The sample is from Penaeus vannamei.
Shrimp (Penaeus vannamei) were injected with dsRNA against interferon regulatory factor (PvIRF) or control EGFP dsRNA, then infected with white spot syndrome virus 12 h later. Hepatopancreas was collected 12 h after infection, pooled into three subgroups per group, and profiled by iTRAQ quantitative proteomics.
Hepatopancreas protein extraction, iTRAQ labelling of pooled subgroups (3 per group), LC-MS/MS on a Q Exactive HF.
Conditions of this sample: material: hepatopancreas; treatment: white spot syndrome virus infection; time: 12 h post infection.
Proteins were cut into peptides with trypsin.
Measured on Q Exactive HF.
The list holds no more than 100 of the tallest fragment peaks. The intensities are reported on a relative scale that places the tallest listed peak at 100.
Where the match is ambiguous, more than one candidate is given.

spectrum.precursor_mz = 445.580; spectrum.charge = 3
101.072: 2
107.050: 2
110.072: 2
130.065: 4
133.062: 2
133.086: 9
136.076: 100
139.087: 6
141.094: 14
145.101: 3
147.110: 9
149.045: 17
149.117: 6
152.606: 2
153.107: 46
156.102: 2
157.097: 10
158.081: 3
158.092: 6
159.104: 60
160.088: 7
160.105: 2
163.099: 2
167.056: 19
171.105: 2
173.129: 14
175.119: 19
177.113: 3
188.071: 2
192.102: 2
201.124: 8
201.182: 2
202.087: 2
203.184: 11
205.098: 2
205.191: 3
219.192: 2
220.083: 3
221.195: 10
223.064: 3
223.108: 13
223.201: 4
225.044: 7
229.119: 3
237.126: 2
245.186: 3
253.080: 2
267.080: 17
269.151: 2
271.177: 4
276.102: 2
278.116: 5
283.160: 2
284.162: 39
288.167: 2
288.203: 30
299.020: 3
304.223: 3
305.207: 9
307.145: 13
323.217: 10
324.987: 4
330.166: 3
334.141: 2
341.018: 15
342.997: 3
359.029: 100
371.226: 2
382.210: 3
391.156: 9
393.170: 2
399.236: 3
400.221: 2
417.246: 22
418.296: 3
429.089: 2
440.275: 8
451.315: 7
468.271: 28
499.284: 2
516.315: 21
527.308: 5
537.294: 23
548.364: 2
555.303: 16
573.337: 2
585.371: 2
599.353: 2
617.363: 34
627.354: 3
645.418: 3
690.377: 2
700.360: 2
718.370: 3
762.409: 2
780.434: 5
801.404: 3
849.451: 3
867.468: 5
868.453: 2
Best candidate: [+304.2054]-YSYTVELR
P(correct): 0.99
Competing matches: n/a
Chemical formula: C54[13C]7H95N14[15N]O18 | Intensity explained: 36% | Cleavages seen: 7 of 7 | Precursor neutral mass: 1333.718 Da | Order not shown by the fragments: none
Fragment ions: 175.119 [y(1)+] | 288.203 [y(2)+] | 417.246 [y(3)+] | 516.315 [y(4)+] | 617.363 [y(5)+] | 780.434 [y(6)+] | 867.468 [y(7)+] | 468.271 [b(1)+] | 555.303 [b(2)+] | 718.370 [b(3)+] | 158.092 [y(1)-NH3+] | 271.177 [y(2)-NH3+] | 399.236 [y(3)-H2O+] | 400.221 [y(3)-NH3+] | 499.284 [y(4)-NH3+] | 599.353 [y(5)-H2O+] | 762.409 [y(6)-H2O+] | 849.451 [y(7)-H2O+] | 537.294 [b(2)-H2O+] | 700.360 [b(3)-H2O+] | 801.404 [b(4)-H2O+] | 527.308 [a(2)+] | 690.377 [a(3)+] | 330.166 [internal-TVE] | 136.076 [immonium Y]